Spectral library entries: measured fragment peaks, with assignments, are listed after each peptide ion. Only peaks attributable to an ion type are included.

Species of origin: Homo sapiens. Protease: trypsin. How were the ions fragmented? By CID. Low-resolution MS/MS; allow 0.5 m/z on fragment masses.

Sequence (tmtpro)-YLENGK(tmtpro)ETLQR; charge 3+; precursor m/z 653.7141
893.4(999) b10^2
829.2(731) b9^2
772.8(352) b8^2
746.9(523) y10^2
722.2(823) b7^2
711.5(110) b3+i
710.5(444) b3
625.7(913) y8^2
581.5(148) b2
517.4(288) y4
468.4(246) b1
Confidence: 99%